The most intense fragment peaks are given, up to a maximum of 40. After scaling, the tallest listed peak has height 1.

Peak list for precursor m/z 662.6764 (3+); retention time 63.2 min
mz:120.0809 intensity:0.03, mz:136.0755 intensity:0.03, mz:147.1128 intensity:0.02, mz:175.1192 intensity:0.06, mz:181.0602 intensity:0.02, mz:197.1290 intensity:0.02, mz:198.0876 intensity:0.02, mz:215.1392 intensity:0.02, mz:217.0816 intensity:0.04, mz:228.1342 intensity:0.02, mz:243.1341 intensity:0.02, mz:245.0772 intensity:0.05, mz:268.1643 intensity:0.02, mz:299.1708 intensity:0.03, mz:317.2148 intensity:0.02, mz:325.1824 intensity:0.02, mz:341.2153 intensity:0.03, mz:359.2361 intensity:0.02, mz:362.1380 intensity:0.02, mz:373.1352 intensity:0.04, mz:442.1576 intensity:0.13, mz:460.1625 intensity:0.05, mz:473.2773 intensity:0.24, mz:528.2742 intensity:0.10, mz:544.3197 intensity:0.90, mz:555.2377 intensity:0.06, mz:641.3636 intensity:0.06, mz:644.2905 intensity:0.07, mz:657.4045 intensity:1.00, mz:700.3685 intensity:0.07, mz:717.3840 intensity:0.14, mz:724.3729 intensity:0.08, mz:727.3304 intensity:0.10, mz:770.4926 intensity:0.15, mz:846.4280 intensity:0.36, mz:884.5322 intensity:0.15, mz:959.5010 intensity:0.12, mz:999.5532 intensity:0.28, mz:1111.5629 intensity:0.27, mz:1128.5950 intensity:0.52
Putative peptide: DEQSITAIEDNLLANLAR
Estimated probability: 0.99
Not ruled out: none in contention
Mods: none
Chemical formula: C83H140N24O32
Theoretical neutral mass: 1985.0065 Da
Precursor error: +0.4 ppm
Share of listed intensity explained: 78%
Bond coverage: 12 of 17
Precursor neutral mass: 1985.007 Da
Order taken from the database: D1-E2, I5-I8, L16-A17
Assigned peaks:
mz:120.0809 intensity:0.03 ann:unknown, mz:136.0755 intensity:0.03 ann:unknown, mz:147.1128 intensity:0.02 ann:unknown, mz:175.1192 intensity:0.06 ann:y1, mz:181.0602 intensity:0.02 ann:unknown, mz:197.1290 intensity:0.02 ann:internal IT-H2O, mz:198.0876 intensity:0.02 ann:unknown, mz:215.1392 intensity:0.02 ann:internal IT, mz:217.0816 intensity:0.04 ann:a2, mz:228.1342 intensity:0.02 ann:internal NL, mz:243.1341 intensity:0.02 ann:internal IE, mz:245.0772 intensity:0.05 ann:b2, mz:268.1643 intensity:0.02 ann:unknown, mz:299.1708 intensity:0.03 ann:internal LAN, mz:317.2148 intensity:0.02 ann:unknown, mz:325.1824 intensity:0.02 ann:unknown, mz:341.2153 intensity:0.03 ann:internal NLL, mz:359.2361 intensity:0.02 ann:y3, mz:362.1380 intensity:0.02 ann:unknown, mz:373.1352 intensity:0.04 ann:b3, mz:442.1576 intensity:0.13 ann:b4-H2O, mz:460.1625 intensity:0.05 ann:b4, mz:473.2773 intensity:0.24 ann:y4, mz:528.2742 intensity:0.10 ann:unknown, mz:544.3197 intensity:0.90 ann:y5, mz:555.2377 intensity:0.06 ann:b5-H2O, mz:641.3636 intensity:0.06 ann:unknown, mz:644.2905 intensity:0.07 ann:unknown, mz:657.4045 intensity:1.00 ann:y6, mz:700.3685 intensity:0.07 ann:unknown, mz:717.3840 intensity:0.14 ann:unknown, mz:724.3729 intensity:0.08 ann:unknown, mz:727.3304 intensity:0.10 ann:b7-H2O, mz:770.4926 intensity:0.15 ann:y7, mz:846.4280 intensity:0.36 ann:unknown, mz:884.5322 intensity:0.15 ann:y8, mz:959.5010 intensity:0.12 ann:unknown, mz:999.5532 intensity:0.28 ann:y9, mz:1111.5629 intensity:0.27 ann:y10-NH3, mz:1128.5950 intensity:0.52 ann:y10

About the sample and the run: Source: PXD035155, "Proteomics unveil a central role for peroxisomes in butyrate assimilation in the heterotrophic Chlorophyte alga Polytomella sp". Organism: Polytomella sp. SAG 198.80. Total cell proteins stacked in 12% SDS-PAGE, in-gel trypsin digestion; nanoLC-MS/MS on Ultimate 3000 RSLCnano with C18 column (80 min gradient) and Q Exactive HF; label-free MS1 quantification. The sample: strain: SAG 198.80; material: cells; medium: HBP medium with butyrate (1 gC/L); time: exponential growth phase. Protein cleavage by trypsin. For these measurements the instrument was Q Exactive HF.